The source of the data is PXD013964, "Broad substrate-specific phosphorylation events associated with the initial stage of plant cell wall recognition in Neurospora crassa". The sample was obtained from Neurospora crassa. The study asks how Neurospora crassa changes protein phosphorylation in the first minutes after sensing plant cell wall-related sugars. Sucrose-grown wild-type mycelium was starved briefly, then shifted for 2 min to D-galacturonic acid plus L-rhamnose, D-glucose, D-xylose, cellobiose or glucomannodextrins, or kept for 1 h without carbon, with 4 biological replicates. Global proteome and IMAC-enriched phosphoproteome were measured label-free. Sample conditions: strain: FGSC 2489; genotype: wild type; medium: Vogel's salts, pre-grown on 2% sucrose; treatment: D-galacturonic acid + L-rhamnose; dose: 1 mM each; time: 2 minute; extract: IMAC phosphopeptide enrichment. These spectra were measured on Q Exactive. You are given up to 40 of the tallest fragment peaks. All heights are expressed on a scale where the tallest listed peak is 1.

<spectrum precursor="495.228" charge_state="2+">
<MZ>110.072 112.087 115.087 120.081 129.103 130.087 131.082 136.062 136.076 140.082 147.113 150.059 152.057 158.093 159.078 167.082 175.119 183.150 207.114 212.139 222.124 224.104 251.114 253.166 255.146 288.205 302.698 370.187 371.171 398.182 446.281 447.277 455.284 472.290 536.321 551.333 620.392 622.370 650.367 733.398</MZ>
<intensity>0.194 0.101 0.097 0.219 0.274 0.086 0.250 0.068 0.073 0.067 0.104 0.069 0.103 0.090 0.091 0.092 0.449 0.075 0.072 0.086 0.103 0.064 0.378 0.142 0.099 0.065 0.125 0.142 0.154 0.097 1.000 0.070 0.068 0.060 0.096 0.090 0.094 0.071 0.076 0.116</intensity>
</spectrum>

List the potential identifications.
SAT[+79.9663]NTFLR (prob. 95%) or S[+79.9663]ATNTFLR (prob. 5%)

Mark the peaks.
175.12	y1+
131.08	a2+
120.08	immonium F
733.40	y6-H3PO4+
112.09	immonium R-NH3
536.32	y4+
159.08	b2+
158.09	y1-NH3+
650.37	y5+
288.21	y2+

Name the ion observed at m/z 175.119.
The ion at m/z 175.119 is y1+, corresponding to the last residue (R), charge 1+.

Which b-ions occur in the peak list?
b2.

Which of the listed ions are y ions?
y1, y2, y4 and y5.